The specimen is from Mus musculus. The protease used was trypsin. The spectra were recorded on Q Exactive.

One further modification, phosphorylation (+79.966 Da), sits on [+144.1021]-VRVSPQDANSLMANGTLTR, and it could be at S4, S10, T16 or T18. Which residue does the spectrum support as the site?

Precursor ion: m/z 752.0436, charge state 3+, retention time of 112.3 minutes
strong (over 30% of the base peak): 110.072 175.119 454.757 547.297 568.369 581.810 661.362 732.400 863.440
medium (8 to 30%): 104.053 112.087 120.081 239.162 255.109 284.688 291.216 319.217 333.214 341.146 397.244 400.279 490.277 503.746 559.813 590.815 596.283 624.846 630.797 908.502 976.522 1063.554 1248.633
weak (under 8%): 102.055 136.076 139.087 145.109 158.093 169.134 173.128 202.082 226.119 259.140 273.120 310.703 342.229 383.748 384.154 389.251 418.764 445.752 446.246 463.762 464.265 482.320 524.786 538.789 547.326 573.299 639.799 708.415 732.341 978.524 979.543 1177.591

ion(s): b7++ at 503.746, y10 at 1063.554 and y12 at 1248.633 | fits: S4 | does not fit: S10. The site that agrees with y6 at 661.362, y7 at 732.400 and y8 at 863.440 is S4 and not T16. The signal assigned to y6 at 661.362, y7 at 732.400 and y8 at 863.440 is compatible with S4 and not with T18. The modification sits at S4, so the peptide is [+144.1021]-VRVS[+79.9663]PQDANSLMANGTLTR.

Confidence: 99%
Marked peaks: 104.053 is imm(M) | 112.087 is imm(R-NH3) | 145.109 is cleaved tag | 158.093 is y1-NH3 | 175.119 is y1 | 202.082 is int(NS) | 226.119 is int(PQ) | 255.109 is int(ANS-H2O) | 259.140 is y2-NH3 | 273.120 is int(ANS) | 284.688 is b4-H3PO4++ | 333.214 is b5-H3PO4++ | 341.146 is int(PQD) | 389.251 is y3 | 397.244 is b6-H3PO4++ | 400.279 is b2 | 454.757 is b7-H3PO4++ | 482.320 is b3-NH3 | 490.277 is b8-H3PO4++ | 503.746 is b7++ | 547.297 is b9-H3PO4++ | 547.326 is y5 | 568.369 is b4-H3PO4 | 590.815 is b10-H3PO4++ | 596.283 is b9++ | 630.797 is b10-H2O++ | 639.799 is b10++ | 661.362 is y6 | 732.400 is y7 | 863.440 is y8 | 908.502 is b7-H3PO4 | 976.522 is y9 | 979.543 is b8-H3PO4 | 1063.554 is y10 | 1177.591 is y11 | 1248.633 is y12